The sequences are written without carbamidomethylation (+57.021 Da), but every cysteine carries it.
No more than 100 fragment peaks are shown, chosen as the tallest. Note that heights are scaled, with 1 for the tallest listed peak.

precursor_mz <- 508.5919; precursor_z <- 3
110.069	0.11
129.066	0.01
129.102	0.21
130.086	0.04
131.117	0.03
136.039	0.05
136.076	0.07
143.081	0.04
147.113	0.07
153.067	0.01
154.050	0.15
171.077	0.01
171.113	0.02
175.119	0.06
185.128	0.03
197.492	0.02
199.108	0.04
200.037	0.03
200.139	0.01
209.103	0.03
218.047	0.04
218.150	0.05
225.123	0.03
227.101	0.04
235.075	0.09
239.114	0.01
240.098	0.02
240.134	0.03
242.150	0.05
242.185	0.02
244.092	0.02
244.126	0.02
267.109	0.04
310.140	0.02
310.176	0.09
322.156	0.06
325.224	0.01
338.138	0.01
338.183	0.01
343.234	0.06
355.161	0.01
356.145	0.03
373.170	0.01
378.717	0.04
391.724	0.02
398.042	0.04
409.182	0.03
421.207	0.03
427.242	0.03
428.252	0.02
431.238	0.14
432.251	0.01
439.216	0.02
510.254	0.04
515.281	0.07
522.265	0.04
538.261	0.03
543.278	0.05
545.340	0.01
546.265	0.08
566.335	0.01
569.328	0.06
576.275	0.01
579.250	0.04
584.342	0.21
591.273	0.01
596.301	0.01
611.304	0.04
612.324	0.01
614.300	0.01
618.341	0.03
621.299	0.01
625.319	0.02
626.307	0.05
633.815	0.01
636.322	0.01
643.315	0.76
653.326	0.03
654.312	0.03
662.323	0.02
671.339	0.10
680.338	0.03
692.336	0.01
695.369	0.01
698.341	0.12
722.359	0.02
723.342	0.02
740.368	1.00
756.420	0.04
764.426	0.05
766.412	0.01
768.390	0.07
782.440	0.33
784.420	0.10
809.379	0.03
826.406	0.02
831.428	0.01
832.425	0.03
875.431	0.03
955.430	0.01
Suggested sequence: KLTPEEQSTAEYK - 90%
Modifications: none | Share of listed intensity explained: 17% | Backbone bonds with an ion: 10 of 12 | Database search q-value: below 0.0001 | From protein: HECT-type E3 ubiquitin transferase (SMACR_06263, A0A8S8ZDN5) | Location: 1171-1183 | Measured neutral mass: 1522.754 Da | Stretches of unproven order: K1-L2, P4-E5
Fragment annotation:
- 129.102: y1-H2O
- 130.086: y1-NH3
- 136.076: imm. Y
- 147.113: y1
- 242.185: b2
- 310.176: y2
- 325.224: b3-H2O
- 343.234: b3
- 421.207: y3-H2O
- 439.216: y3
- 510.254: y4
- 543.278: b10++
- 569.328: b5
- 591.273: y10++
- 611.304: y5
- 680.338: y6-H2O
- 698.341: y6
- 809.379: y7-NH3
- 826.406: y7
- 955.430: y8

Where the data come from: The sample analysed here came from Sordaria macrospora. Sample details: strain: R19027 (wild type); genotype: wild type; genome: PRJNA391581; material: mycelium; time: 7 days; medium: BMM liquid medium; method: trypsin digestion, pH 8. enzyme=trypsin.